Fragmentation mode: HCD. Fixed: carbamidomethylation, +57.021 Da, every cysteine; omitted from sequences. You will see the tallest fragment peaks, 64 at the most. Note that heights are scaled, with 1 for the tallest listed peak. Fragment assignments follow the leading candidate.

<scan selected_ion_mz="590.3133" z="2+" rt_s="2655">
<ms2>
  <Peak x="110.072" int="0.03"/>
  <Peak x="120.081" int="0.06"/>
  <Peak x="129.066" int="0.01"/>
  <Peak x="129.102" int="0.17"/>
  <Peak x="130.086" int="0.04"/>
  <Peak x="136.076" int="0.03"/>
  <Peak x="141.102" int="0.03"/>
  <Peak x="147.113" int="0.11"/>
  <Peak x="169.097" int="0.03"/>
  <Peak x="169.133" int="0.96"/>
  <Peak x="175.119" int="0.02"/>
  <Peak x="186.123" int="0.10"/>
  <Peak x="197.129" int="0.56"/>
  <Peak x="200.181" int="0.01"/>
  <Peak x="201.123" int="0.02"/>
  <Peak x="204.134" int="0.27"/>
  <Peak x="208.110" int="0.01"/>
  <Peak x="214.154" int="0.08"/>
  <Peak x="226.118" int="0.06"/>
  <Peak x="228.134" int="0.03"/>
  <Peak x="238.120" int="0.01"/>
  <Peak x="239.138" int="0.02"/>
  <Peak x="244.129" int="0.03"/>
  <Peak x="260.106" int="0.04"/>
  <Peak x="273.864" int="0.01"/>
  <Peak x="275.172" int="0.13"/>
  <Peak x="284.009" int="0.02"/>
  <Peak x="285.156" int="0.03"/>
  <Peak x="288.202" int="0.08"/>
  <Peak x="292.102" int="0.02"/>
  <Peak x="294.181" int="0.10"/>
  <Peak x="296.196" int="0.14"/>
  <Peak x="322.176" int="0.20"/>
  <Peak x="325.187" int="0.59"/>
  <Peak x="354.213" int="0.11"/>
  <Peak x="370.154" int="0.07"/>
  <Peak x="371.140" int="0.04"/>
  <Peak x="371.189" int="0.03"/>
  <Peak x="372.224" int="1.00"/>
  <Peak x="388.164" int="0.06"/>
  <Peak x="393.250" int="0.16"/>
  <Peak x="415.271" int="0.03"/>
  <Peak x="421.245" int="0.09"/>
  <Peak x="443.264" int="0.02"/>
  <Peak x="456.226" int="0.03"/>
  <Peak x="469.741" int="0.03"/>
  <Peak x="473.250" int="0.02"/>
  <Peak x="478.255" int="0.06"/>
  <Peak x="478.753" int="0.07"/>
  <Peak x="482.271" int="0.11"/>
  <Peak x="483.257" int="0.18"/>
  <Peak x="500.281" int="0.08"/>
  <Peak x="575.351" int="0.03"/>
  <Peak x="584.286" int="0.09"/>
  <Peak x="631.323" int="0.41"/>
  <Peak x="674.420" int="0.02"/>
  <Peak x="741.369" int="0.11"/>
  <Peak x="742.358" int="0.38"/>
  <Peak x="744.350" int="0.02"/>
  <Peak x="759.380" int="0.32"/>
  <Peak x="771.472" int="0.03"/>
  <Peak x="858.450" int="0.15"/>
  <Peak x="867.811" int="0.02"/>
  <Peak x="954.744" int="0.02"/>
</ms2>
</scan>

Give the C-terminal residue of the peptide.
The residue is lysine (K).

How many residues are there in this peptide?
11 residues.

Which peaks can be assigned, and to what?
129.066	internal AG
129.102	y1-H2O
130.086	y1-NH3
141.102	internal PA-CO
147.113	y1
169.097	internal PA
186.123	y2-H2O
197.129	a2
204.134	y2
226.118	internal QP
228.134	internal VQ
260.106	internal QM
275.172	y3
294.181	a3
322.176	b3
325.187	internal PVQ
354.213	y4-H2O
372.224	y4
388.164	internal QMQ
393.250	a4
421.245	b4
456.226	internal PVQM
469.741	y9-NH3 2+
478.255	y9 2+
478.753	y9 2+ iso1
483.257	y5-NH3
500.281	y5
584.286	internal PVQMQ
631.323	y6
742.358	y7-NH3
759.380	y7
858.450	y8

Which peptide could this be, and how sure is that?
[Gln->pyro-Glu]-QLPVQMQPAGK - 99%

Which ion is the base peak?
m/z 372.224 is due to y4, that is, the last 4 residues (PAGK), charge 1+.

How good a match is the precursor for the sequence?
The computed m/z is 590.3132; the error is therefore +0.2 ppm.

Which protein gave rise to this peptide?
G protein pathway suppressor 2 (GPS2, Q13227), residues 290 to 300.

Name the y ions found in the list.
y1, y2, y3, y4, y5, y6, y7, y8 and y9.